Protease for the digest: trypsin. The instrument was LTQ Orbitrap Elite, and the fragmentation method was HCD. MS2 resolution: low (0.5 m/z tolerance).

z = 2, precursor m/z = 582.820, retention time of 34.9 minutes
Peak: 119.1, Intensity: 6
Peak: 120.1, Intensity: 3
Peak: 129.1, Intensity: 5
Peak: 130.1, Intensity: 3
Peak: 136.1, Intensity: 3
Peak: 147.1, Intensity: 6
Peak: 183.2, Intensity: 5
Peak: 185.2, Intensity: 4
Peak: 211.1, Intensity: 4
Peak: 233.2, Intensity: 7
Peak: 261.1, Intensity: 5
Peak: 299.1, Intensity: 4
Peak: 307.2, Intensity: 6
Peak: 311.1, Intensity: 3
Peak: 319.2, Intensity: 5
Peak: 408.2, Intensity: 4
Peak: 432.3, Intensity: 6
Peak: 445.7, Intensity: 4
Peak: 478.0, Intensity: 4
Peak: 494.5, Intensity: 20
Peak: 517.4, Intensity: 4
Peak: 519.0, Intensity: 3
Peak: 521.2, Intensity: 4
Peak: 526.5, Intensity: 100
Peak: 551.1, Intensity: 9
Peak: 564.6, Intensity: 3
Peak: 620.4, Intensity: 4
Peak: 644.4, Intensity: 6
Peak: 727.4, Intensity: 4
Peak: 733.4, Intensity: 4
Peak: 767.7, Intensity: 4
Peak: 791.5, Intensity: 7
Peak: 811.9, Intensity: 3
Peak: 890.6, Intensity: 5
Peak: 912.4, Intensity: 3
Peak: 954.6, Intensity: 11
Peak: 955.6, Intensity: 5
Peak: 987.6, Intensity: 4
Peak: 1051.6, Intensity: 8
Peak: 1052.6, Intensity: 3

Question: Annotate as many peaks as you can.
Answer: 147.1 -> y(1) | 319.2 -> y(3) | 432.3 -> y(4) | 644.4 -> y(6) | 791.5 -> y(7) | 954.6 -> y(8) | 478.0 -> y(8)^2+ | 1051.6 -> y(9) | 526.5 -> y(9)^2+ | 211.1 -> b(2) | 521.2 -> b(4) | 733.4 -> b(6) | 129.1 -> y(1)-H2O | 183.2 -> a(2) | 136.1 -> imm(Y) | 955.6 -> y(8) isotope | 1052.6 -> y(9) isotope

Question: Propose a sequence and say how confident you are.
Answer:
1. IPYM(ox)LVIGDK, probability 99%

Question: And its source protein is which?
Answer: Threonine--tRNA ligase (thrS, B8I1C9, Ruminiclostridium cellulolyticum), residues 598 to 607.

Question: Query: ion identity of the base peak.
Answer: At m/z 526.5: y(9)^2+, corresponding to the last 9 residues (PYMLVIGDK), charge 2+.

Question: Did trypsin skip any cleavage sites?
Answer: None were missed.

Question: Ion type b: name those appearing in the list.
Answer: b2, b4 and b6.